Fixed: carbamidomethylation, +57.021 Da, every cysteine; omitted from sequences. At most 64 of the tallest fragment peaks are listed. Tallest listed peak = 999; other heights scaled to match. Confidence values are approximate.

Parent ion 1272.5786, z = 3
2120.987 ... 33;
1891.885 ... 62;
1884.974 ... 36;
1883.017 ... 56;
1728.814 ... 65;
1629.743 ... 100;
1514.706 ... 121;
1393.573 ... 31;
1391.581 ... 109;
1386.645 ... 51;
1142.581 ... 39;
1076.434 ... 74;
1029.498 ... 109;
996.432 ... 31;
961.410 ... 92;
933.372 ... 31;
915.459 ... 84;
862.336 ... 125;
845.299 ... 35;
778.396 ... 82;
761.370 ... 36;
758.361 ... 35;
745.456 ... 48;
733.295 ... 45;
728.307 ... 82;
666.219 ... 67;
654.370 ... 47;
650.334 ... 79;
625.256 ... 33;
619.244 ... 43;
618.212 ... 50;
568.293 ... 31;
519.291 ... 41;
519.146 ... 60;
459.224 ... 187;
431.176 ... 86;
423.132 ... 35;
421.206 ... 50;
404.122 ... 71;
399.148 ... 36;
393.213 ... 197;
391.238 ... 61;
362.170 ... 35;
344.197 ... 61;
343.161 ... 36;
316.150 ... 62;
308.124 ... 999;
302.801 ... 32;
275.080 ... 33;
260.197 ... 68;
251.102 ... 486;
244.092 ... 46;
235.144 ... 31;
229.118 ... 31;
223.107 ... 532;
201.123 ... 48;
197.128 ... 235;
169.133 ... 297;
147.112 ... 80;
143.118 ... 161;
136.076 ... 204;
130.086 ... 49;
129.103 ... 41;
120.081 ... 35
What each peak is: y1 (147.112), y2 (260.197), y3 (391.238), y4 (519.291), y5 (650.334), y6 (778.396), y7 (915.459), y8 (1029.498), y9 (1142.581), y11 (1386.645), y13 (1514.706), y14 (1629.743), y15 (1728.814), y16 (1891.885), b2 (251.102), b3 (308.124), b4 (421.206), y1-H2O (129.103), y1-NH3 (130.086), y6-NH3 (761.370), a2 (223.107), a4 (393.213), int. PV-CO (169.133), int. PV (197.128), int. SL (201.123), int. EV (229.118), int. NE (244.092), int. CN (275.080), int. DSL (316.150), int. NEV (343.161), int. PVF (344.197), int. VFD (362.170), int. CNE (404.122), int. FDC (423.132), int. EVDS (431.176), int. PVFD (459.224), int. DCNE (519.146), int. PVFDCN (733.295), immonium F (120.081), immonium Y (136.076)
Possible sequences: {"SYGIPVFDCNEVDSLDIYVDGADEINHQMQMIK": "99%"}
Elemental formula: C165H251N41O57S3
Error: -0.7 ppm
Explained intensity: 79%
Backbone bonds with an ion: 17 of 32
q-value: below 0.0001
From protein: Ribose-5-phosphate isomerase A (rpiA, B4F0Q0)
Protein's organism: Proteus mirabilis

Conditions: Organisms in this study: Candida albicans and Proteus mirabilis HI4320. Sample conditions: strain: HI4320; medium: KBM cell culture medium; treatment: none (unconditioned medium); time: 5 h. Digestion was done with trypsin. These spectra were measured on Q Exactive HF.